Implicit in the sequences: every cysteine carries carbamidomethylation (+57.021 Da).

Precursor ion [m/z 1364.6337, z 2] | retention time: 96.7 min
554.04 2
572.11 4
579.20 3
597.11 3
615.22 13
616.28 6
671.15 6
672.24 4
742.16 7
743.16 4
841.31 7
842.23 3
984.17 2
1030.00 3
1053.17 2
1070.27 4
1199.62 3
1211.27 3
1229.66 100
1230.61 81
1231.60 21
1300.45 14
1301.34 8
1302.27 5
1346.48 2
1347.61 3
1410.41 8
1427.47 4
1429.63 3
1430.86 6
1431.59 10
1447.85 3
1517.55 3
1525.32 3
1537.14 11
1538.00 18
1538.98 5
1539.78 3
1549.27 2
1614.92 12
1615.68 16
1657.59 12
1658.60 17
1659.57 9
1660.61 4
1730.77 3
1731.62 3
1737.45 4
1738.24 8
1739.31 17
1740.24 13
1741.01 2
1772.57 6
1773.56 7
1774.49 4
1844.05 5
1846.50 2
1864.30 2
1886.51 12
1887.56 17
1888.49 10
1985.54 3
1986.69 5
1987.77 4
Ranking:
1. DDVELVAVNDPFITTDYMTYMFK selected as M+1 | 80%
2. DDVELVAVNDPFISVDYM(ox)TYMFK selected as M+1 | 10%
Annotation for the first candidate: b5-H2O 554.04, b5 572.11, b7 742.16, b7 13C 743.16, b8 841.31, b8 13C 842.23, b10 1070.27, y20(2+) 1199.62, y10 1300.45, y10 13C 1301.34, b13 1427.47, y13 1657.59, y14 1772.57, y14 13C 1773.56, y15 1886.51, y15 13C 1887.56

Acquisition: Proteins were proteolysed with trypsin. How were the ions fragmented? By CID. Fragments were measured at unit resolution, so match them within 0.5 m/z.